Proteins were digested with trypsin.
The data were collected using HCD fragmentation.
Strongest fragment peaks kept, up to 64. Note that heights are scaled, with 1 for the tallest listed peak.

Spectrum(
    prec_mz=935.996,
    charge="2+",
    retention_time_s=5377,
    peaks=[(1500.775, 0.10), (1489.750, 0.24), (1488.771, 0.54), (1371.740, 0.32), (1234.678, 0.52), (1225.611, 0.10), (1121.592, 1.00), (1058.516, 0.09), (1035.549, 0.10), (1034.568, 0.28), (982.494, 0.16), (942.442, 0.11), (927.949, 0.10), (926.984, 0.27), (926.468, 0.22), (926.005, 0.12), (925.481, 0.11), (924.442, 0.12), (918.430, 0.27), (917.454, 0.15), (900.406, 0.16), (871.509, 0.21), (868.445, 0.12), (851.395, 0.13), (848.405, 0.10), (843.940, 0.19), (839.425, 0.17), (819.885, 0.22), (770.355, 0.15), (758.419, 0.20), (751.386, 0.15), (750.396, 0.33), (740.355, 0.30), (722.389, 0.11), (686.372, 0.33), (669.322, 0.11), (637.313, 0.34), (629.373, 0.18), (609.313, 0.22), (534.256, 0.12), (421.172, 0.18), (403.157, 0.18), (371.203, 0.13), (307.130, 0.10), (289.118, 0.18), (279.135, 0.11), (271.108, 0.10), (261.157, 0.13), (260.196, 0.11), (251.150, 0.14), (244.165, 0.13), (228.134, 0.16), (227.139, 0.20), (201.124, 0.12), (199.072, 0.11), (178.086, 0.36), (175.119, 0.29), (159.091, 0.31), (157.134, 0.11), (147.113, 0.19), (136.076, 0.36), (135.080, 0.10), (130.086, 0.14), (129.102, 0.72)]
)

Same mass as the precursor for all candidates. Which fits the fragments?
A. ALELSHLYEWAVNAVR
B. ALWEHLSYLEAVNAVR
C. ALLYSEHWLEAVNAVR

Option B: ALWEHLSYLEAVNAVR. b and y ions that find a matching peak: 3 for A, 14 for B and 5 for C.

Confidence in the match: very high
Assignments: 136.076: imm. Y, 157.134: a2, 159.091: imm. W, 175.119: y1, 201.124: LS internal, 251.150: HL internal, 371.203: b3, 609.313: a5, 629.373: y6, 637.313: b5, 686.372: y12^2+, 750.396: b6, 758.419: y7, 843.940: y14^2+, 871.509: y8, 926.984: prec-18^2+, 982.494: b8-18, 1034.568: y9, 1121.592: y10, 1234.678: y11, 1371.740: y12, 1500.775: y13